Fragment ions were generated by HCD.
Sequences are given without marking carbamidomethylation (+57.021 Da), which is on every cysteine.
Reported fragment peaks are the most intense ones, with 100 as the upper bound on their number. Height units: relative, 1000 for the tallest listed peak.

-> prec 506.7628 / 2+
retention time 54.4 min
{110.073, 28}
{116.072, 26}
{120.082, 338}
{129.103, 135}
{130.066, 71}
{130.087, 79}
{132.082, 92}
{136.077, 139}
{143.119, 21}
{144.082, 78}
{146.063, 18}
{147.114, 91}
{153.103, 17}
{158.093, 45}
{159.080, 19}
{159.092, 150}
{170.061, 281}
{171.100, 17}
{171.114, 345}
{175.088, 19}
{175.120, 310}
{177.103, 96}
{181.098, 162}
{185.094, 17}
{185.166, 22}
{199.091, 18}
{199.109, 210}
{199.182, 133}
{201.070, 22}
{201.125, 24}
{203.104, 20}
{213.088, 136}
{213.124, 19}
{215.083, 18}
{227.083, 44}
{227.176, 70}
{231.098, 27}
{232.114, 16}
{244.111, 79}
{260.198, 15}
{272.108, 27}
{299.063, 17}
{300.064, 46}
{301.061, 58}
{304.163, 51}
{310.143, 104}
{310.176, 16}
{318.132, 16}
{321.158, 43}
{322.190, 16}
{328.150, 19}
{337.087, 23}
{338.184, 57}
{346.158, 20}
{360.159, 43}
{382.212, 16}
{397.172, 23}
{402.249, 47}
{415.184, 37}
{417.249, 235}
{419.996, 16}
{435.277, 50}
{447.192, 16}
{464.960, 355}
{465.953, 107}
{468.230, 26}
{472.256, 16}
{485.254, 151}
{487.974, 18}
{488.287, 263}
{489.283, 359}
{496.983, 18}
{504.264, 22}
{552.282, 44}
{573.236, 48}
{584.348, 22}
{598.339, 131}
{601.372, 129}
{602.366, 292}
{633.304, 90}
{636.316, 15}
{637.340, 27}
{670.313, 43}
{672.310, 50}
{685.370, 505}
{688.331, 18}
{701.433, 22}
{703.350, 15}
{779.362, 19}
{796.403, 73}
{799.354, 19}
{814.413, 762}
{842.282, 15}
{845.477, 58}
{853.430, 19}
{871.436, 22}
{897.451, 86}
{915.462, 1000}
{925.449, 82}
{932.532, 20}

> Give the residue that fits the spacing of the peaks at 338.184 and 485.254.
The residue mass of phenylalanine (F) is 147.068, which matches the gap of 147.070.

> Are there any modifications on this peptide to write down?
No, nothing to report.

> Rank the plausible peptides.
PTESLFYR
P(correct): 99%

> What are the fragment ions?
120.082 = imm. F; 136.077 = imm. Y; 158.093 = y1-NH3; 171.114 = a2; 175.120 = y1; 181.098 = b2-H2O; 199.109 = b2; 201.125 = int(SL); 203.104 = int(TE-CO); 213.088 = int(TE-H2O); 231.098 = int(TE); 310.143 = b3-H2O; 318.132 = int(TES); 321.158 = y2-NH3; 328.150 = b3; 338.184 = y2; 397.172 = b4-H2O; 415.184 = b4; 468.230 = y3-NH3; 485.254 = y3; 598.339 = y4; 685.370 = y5; 796.403 = y6-H2O; 814.413 = y6; 897.451 = y7-H2O; 915.462 = y7
Probably mixed in: ILPDFSGSVISNIR/3 at m/z 506.62, with 227.176 = b2; 402.249 = y3; 489.283 = y4; 602.366 = y5; 701.433 = y6